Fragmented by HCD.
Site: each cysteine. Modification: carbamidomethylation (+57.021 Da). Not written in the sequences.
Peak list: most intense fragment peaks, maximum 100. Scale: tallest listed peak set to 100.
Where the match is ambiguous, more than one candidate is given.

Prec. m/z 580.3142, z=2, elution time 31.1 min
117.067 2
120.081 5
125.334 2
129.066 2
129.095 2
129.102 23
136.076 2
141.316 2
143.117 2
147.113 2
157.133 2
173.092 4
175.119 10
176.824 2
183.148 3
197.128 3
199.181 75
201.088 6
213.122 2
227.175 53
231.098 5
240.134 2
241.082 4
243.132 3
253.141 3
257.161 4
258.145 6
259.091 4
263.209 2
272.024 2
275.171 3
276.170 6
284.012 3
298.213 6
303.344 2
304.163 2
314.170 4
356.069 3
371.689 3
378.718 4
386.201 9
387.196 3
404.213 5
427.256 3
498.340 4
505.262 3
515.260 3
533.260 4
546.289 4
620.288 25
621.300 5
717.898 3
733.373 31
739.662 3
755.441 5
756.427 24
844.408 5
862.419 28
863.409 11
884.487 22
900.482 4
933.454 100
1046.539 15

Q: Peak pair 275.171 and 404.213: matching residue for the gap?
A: The gap amounts to 129.042; the matching residue is glutamate (E) at residue mass 129.043.

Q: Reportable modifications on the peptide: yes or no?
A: Nope.

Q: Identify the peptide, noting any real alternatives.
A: LLAELSEEQK (0.99)

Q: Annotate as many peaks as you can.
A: 933.454: y8; 199.181: a2; 227.175: b2; 733.373: y6; 862.419: y7; 620.288: y5; 129.102: y1-H2O; 1046.539: y9; 386.201: y3-H2O; 298.213: b3; 201.088: int. AE; 258.145: y2-NH3; 404.213: y3; 231.098: int. EE-CO; 844.408: y7-H2O; 533.260: y4; 314.170: int. LAE; 173.092: int. AE-CO; 241.082: int. EE-H2O; 257.161: y2-H2O; 259.091: int. EE; 275.171: y2; 427.256: b4; 515.260: y9-NH3++; 243.132: int. EL; 147.113: y1

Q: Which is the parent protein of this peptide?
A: SH2 domain-containing protein 4A (SH2D4A, Q9H788), residues 15 to 24.

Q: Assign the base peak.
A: The identity of the m/z 933.454 peak is y8: the last 8 residues (AELSEEQK), charge 1+.

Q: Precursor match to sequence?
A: Since the calculated m/z is 580.3139, the error works out to +0.5 ppm.